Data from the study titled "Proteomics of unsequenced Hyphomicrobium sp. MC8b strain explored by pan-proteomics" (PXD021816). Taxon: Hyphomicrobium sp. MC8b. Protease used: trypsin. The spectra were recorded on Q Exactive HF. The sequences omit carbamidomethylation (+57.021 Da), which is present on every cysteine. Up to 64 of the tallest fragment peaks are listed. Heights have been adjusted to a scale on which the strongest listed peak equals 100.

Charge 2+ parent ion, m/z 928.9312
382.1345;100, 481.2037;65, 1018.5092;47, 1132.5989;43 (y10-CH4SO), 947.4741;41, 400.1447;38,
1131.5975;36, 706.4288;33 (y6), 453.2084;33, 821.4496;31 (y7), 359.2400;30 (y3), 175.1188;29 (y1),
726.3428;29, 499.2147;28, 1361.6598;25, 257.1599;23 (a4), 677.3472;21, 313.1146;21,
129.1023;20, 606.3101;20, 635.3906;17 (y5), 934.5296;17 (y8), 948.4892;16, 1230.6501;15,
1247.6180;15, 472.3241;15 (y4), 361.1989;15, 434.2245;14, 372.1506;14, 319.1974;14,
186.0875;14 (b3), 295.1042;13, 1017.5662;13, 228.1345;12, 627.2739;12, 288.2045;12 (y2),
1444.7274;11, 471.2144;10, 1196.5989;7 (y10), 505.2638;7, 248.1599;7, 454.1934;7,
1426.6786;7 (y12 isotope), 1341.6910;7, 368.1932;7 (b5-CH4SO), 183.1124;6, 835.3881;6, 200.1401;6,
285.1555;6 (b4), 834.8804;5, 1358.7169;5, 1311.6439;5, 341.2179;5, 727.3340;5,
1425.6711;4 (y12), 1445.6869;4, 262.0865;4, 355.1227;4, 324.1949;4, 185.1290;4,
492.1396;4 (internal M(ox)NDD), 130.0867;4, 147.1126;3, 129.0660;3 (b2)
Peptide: AGGVM(ox)NDDM(ox)IDAYIALR - 99%
Modified residues: oxidation on M5 and oxidation on M9
Chemical formula: C77H125N21O28S2
Calculated monoisotopic mass: 1855.8444 Da
Mass error: +1.8 ppm
Matched intensity: 27%
Order taken from the database: A1-G2, N6-D7, D8-M9